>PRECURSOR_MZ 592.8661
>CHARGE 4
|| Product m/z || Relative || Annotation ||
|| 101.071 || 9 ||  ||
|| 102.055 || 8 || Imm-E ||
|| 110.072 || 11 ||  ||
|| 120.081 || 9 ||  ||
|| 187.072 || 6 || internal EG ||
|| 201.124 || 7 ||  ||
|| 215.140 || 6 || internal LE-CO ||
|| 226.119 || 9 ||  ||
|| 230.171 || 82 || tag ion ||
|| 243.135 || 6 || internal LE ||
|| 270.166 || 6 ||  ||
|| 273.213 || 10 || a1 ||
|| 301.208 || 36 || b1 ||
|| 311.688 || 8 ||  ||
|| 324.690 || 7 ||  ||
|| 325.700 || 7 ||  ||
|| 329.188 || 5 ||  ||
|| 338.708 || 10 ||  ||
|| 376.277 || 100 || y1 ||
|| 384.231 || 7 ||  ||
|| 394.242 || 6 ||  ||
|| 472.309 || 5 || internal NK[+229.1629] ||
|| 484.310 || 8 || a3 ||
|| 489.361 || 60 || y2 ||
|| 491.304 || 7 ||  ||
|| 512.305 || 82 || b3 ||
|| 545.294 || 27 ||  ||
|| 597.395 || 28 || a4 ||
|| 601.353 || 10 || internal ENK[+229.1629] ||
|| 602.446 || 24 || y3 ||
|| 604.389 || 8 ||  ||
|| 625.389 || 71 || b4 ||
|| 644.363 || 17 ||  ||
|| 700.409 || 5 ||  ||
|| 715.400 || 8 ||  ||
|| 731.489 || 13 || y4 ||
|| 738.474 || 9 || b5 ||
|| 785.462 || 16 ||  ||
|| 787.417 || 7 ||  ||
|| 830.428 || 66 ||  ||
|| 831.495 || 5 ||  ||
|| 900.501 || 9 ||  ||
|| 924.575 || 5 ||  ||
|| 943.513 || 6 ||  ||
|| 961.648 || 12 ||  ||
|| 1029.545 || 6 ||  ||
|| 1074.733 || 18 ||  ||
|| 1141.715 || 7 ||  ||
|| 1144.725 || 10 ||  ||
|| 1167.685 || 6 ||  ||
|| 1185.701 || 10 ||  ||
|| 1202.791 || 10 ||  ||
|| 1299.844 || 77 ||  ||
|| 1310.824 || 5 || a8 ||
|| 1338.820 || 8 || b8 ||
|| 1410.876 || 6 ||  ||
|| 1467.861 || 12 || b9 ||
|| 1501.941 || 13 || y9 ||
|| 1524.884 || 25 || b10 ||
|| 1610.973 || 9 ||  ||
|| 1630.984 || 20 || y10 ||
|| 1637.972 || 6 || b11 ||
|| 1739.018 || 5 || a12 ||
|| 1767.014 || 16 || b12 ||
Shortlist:
#1 [+229.1629]-APNILENK[+229.1629]EGLELLK[+229.1629] 99%
Elemental formula: C99[13C]12H189N22[15N]3O30
Calculated monoisotopic mass: 2367.4346 Da
Mass error: +0.3 ppm
Explained intensity: 60%
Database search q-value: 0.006
Organism: Homo sapiens
Precursor neutral mass: 2367.435 Da
Cleavage: one end was not made by the enzyme

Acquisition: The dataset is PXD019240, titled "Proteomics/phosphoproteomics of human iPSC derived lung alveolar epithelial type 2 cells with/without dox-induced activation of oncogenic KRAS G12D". The sample is from Homo sapiens. Experimental condition: strain: iPSC line with NKX2-1 GFP and SFTPC tdTomato reporters; material: iPSC-derived alveolar epithelial type 2 cells; genotype: doxycycline-inducible KRAS G12D in AAVS1; extract: whole proteome; tmt mix: doxycycline vs vehicle. Proteins were subjected to digestion with trypsin. Recorded on Q Exactive HF-X. The software merged each recognised isotope cluster into one peak at charge 1.